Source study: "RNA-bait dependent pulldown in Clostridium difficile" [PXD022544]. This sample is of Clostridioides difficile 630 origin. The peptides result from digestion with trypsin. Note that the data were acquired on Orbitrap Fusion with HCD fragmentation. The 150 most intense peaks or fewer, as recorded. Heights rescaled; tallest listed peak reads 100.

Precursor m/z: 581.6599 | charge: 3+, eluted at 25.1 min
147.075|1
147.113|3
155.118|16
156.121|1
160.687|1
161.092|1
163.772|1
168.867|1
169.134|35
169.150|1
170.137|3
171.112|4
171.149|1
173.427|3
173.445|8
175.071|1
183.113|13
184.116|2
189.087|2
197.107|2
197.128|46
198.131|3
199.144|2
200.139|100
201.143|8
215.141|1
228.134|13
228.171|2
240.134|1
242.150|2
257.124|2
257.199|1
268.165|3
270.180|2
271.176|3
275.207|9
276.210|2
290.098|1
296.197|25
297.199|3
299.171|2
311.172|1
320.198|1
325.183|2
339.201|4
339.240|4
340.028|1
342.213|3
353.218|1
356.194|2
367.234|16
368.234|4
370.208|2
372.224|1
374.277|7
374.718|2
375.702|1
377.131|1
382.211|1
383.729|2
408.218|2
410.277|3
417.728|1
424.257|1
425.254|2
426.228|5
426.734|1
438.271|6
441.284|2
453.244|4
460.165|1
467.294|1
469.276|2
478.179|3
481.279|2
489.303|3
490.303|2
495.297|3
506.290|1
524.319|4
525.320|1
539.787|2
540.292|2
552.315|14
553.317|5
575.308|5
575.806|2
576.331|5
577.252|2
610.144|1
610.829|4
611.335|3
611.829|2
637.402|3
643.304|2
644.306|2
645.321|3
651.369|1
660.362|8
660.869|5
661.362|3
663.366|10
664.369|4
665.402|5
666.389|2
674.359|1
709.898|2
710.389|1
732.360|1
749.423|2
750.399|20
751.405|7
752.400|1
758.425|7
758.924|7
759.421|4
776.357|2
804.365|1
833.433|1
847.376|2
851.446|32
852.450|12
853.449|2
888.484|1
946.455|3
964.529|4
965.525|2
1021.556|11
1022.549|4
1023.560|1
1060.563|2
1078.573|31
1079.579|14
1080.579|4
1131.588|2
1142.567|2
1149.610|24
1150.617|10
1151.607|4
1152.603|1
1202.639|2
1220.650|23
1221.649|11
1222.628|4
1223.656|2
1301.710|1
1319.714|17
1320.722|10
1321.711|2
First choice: NIPVVAAGGITSSSDVKK
Probability: 99%
Not ruled out: none found
Molecular formula: C75H131N21O26
Theoretical neutral mass: 1741.9574 Da
Precursor mass error: +0.3 ppm
Explained intensity: 77%
Backbone bonds with an ion: 16 of 17
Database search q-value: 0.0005
Source protein: Probable nitronate monooxygenase (CD630_21200, Q185Q7)
Taxon: Clostridioides difficile
Precursor neutral mass: 1741.958 Da
Peak identities: internal SS-CO at 147.075 | y1 at 147.113 | internal TS-CO at 161.092 | internal PV-CO at 169.134 | internal PV-CO isotope at 170.137 | internal VA at 171.112 | internal VV-CO at 171.149 | internal SS at 175.071 | internal TS at 189.087 | internal PV at 197.128 | internal PV isotope at 198.131 | internal VV at 199.144 | a2 at 200.139 | a2 isotope at 201.143 | internal IT at 215.141 | b2 at 228.134 | internal VK at 228.171 | internal VAA at 242.150 | internal AAGG at 257.124 | y2-H2O at 257.199 | internal VVA at 270.180 | y2 at 275.207 | y2 isotope at 276.210 | internal SSD at 290.098 | internal PVV at 296.197 | internal PVV isotope at 297.199 | internal VAAG at 299.171 | b3 at 325.183 | internal PVVA at 367.234 | internal PVVA isotope at 368.234 | y3 at 374.277 | y7++ at 375.702 | internal SSSD at 377.131 | b4 at 424.257 | y8++ at 426.228 | internal PVVAA at 438.271 | y4 at 489.303 | y4 isotope at 490.303 | y11++ at 539.787 | y11++ isotope at 540.292 | y12++ at 575.308 | y12++ isotope at 575.806 | y5 at 576.331 | y13++ at 610.829 | y13++ isotope at 611.335 | a7 at 637.402 | y14++ at 660.362 | y14++ isotope at 660.869 | y6 at 663.366 | y6 isotope at 664.369 | b7 at 665.402 | y15++ at 709.898 | y16-H2O++ at 749.423 | y7 at 750.399 | y7 isotope at 751.405 | y16++ at 758.425 | y16++ isotope at 758.924 | y16++ 2nd isotope at 759.421 | y8-H2O at 833.433 | y8 at 851.446 | y8 isotope at 852.450 | y8 2nd isotope at 853.449 | y9 at 964.529 | y9 isotope at 965.525 | y10 at 1021.556 | y11-H2O at 1060.563 | y11 at 1078.573 | y11 isotope at 1079.579 | y11 2nd isotope at 1080.579 | y12 at 1149.610 | y12 isotope at 1150.617 | y13-H2O at 1202.639 | y13 at 1220.650 | y13 isotope at 1221.649 | y14-H2O at 1301.710 | y14 at 1319.714 | y14 isotope at 1320.722